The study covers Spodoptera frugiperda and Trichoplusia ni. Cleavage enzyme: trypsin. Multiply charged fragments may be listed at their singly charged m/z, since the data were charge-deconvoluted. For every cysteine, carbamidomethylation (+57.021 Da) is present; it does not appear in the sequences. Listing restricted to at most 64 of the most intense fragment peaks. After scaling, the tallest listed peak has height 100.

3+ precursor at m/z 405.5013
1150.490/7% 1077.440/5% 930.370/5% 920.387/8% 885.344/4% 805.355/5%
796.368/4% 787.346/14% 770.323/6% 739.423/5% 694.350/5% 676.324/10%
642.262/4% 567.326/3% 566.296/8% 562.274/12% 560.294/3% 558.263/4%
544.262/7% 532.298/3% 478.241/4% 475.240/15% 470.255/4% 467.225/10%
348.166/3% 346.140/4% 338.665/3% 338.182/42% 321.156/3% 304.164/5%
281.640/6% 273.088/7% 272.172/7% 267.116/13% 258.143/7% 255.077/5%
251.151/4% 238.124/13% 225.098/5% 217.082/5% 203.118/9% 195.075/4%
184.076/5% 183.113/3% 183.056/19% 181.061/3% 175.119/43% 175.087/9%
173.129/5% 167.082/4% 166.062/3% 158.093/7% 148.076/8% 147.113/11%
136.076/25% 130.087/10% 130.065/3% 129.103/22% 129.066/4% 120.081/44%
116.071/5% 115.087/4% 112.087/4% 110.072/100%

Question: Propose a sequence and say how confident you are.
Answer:
#1 M(+15.99)FDENSHYR: 99%

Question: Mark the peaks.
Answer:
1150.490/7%[unassigned] 1077.440/5%[unassigned] 930.370/5%[unassigned] 920.387/8%[y7] 885.344/4%[unassigned] 805.355/5%[y6]
796.368/4%[unassigned] 787.346/14%[y6-H2O] 770.323/6%[unassigned] 739.423/5%[unassigned] 694.350/5%[unassigned] 676.324/10%[unassigned]
642.262/4%[unassigned] 567.326/3%[unassigned] 566.296/8%[unassigned] 562.274/12%[y4] 560.294/3%[unassigned] 558.263/4%[unassigned]
544.262/7%[y4-H2O] 532.298/3%[unassigned] 478.241/4%[unassigned] 475.240/15%[y3] 470.255/4%[unassigned] 467.225/10%[unassigned]
348.166/3%[unassigned] 346.140/4%[b3-CH4SO] 338.665/3%[y5^2] 338.182/42%[y2] 321.156/3%[y2-NH3] 304.164/5%[unassigned]
281.640/6%[y4^2] 273.088/7%[unassigned] 272.172/7%[unassigned] 267.116/13%[a2] 258.143/7%[unassigned] 255.077/5%[unassigned]
251.151/4%[unassigned] 238.124/13%[y3^2] 225.098/5%[internal SH] 217.082/5%[unassigned] 203.118/9%[unassigned] 195.075/4%[unassigned]
184.076/5%[unassigned] 183.113/3%[unassigned] 183.056/19%[unassigned] 181.061/3%[unassigned] 175.119/43%[y1] 175.087/9%[unassigned]
173.129/5%[unassigned] 167.082/4%[unassigned] 166.062/3%[unassigned] 158.093/7%[y1-NH3] 148.076/8%[unassigned] 147.113/11%[unassigned]
136.076/25%[imm(Y)] 130.087/10%[unassigned] 130.065/3%[unassigned] 129.103/22%[unassigned] 129.066/4%[unassigned] 120.081/44%[imm(F)]
116.071/5%[unassigned] 115.087/4%[unassigned] 112.087/4%[imm(R-NH3)] 110.072/100%[imm(H)]

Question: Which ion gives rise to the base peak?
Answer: The signal at m/z 110.072 corresponds to imm(H), namely the immonium ion of histidine.

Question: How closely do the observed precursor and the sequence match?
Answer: Calc. m/z 405.5014, error -0.1 ppm.